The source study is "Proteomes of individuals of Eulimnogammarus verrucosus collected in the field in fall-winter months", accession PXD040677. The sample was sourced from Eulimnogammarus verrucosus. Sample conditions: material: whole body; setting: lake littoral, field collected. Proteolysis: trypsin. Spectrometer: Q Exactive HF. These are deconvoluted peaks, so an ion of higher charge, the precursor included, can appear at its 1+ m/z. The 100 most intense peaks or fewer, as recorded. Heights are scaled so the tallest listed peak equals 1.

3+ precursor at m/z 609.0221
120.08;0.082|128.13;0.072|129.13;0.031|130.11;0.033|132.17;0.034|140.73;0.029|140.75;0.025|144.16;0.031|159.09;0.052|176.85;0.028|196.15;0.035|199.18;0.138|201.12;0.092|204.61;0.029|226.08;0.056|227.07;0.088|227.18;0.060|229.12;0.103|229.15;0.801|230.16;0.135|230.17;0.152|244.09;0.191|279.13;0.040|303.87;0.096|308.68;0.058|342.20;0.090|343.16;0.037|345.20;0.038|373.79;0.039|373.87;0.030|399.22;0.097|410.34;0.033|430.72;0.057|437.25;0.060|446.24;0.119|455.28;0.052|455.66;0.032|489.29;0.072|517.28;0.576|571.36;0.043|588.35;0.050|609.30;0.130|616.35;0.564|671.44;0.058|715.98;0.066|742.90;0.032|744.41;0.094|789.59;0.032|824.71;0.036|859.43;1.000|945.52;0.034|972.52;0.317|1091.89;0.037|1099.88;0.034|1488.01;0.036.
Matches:
1. [+229.1629]-SEAVQDLLLLDVAPL, 99%
Elemental formula: C80[13C]4H142N17[15N]O26; Calculated mass: 1824.0447 Da; Precursor mass error: -0.1 ppm; Cleavages seen: 7 of 14; Precursor neutral mass: 1824.044 Da; Residues the ladder does not order: S1-E2, L8-A13, P14-L15
Explained peaks: 229.15 is y2; 446.24 is b2; 517.28 is b3; 616.35 is b4; 744.41 is b5; 859.43 is b6; 972.52 is b7; 489.29 is a3; 588.35 is a4; 199.18 is int(LL-28); 201.12 is int(DL-28); 227.18 is int(LL); 229.12 is int(DL); 244.09 is int(QD); 342.20 is int(DLL); 343.16 is int(VQD); 399.22 is int(LDVA); 455.28 is int(DLLL); 230.17 is cleaved tag; 128.13 is tag reporter; 129.13 is tag reporter; 230.16 is y2 iso1